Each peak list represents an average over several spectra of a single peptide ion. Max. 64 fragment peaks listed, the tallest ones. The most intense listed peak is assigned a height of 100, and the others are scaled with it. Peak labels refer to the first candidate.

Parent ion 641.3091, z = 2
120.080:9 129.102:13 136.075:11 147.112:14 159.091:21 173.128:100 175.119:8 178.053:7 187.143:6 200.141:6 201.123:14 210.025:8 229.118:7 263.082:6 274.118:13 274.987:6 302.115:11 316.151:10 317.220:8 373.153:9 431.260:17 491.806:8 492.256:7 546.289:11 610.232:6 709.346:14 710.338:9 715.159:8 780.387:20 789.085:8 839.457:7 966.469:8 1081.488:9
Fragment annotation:
a2 173.13
imm W 159.09
y7 780.39
y4 431.26
y6 709.35
b2 201.12
y1 147.11
y1-H2O 129.10
int(DW-CO) 274.12
int(DW) 302.12
imm Y 136.08
y5 546.29
b3 316.15
y9 1081.49
int(DWA) 373.15
y6 isotope 710.34
y8 966.47
y3 317.22
int(ID) 229.12
Leading candidate: SIDWAYDNGIK
Chance of being right: 99%
PTMs: none
Molecular formula: C58H84N14O19
Matched intensity: 76%
Organism: Homo sapiens
Order not shown by the fragments: S1-I2, G9-I10

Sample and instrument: Taxon: Homo sapiens. MS/MS fragmentation: HCD.